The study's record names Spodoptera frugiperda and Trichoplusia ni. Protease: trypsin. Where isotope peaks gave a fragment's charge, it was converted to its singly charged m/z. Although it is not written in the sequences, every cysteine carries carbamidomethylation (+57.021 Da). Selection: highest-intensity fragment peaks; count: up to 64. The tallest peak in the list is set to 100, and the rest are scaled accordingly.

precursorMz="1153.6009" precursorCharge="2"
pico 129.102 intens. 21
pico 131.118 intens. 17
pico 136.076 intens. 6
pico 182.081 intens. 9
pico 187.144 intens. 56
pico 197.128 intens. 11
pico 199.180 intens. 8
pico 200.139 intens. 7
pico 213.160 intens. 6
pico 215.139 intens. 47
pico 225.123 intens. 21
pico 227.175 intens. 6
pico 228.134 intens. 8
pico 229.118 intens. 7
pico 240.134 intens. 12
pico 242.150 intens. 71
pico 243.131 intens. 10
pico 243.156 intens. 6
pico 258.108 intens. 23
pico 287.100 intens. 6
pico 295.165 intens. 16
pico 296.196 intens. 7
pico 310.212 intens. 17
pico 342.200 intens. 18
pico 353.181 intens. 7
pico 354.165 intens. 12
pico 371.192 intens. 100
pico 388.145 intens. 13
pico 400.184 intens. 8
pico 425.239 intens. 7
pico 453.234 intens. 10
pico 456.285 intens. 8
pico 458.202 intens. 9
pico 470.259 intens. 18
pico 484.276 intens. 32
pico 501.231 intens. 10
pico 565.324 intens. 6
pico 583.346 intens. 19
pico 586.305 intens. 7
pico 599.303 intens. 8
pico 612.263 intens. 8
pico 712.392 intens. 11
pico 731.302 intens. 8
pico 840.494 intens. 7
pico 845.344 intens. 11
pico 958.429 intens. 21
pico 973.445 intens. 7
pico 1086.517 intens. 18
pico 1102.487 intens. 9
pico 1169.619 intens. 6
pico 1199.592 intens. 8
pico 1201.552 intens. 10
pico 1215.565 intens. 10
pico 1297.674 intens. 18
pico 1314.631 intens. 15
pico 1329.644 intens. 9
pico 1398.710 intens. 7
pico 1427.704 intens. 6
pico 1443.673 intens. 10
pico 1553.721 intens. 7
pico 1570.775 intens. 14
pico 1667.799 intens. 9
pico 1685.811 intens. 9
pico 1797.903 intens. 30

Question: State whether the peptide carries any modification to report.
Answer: Nope.

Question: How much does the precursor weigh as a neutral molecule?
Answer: With 1.00728 as the proton mass, (m/z − 1.00728) × 2 = 2305.187 Da.

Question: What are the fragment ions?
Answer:
182.081	y1 +Y
295.165	y2 +L
242.150	b2 +IQ
371.192	b3 +E
484.276	b4 +L
583.346	b5 +V
712.392	b6 +E
1169.619	b10
1297.674	b11 +Q
1570.775	b14 +TGD
1797.903	b16 +NL
225.123	b2-NH3
353.181	b3-H2O
354.165	b3-NH3
1667.799	b15-NH3
187.144	internal IT-CO
197.128	internal IT-H2O
199.180	internal LI-CO
200.139	internal NL-CO
213.160	internal LV
215.139	internal IT
227.175	internal LI
228.134	internal NL
229.118	internal VE
243.131	internal EL
258.108	internal QE
287.100	internal GDN
342.200	internal ELV
388.145	internal TGDN
400.184	internal GDNL
470.259	internal QELV
136.076	imm. Y

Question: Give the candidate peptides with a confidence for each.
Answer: IQELVEKPTMQTGDNLITLY - 99%

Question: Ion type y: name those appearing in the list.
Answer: y1 and y2.

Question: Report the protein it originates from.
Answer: 26S proteasome non-ATPase regulatory subunit 13 (LOC118280467, A0A2H1VPB4, Spodoptera frugiperda), residues 49 to 68.